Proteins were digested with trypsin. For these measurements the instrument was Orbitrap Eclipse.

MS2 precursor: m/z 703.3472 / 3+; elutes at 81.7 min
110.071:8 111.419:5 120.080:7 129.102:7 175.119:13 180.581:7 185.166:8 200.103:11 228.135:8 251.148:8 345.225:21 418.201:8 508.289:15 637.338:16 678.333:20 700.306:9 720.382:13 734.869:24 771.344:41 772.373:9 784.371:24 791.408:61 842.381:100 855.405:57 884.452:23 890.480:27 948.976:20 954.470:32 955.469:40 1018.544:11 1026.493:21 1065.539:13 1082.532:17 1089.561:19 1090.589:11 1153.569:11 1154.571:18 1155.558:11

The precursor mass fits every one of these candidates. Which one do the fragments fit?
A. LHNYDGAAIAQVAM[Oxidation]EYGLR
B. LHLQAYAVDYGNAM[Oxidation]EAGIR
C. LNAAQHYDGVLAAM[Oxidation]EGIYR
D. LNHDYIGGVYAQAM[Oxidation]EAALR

Candidate A: LHNYDGAAIAQVAM[Oxidation]EYGLR. Tally of matched b and y ions: 16 for A, 3 for B, 6 for C and 2 for D.

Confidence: very high, 99%
Annotated peaks: 842.381 [b8]; 791.408 [y7-CH4SO]; 855.405 [y7]; 771.344 [b7]; 955.469 [b9]; 954.470 [y8]; 890.480 [y8-CH4SO]; 784.371 [y6]; 345.225 [y3]; 1026.493 [b10]; 1154.571 [b11]; 1082.532 [y9]; 637.338 [y5]; 508.289 [y4]; 175.119 [y1]; 1153.569 [y10]; 200.103 [internal AQ]; 700.306 [b6]; 251.148 [b2]; 110.071 [immonium H]; 228.135 [internal QV]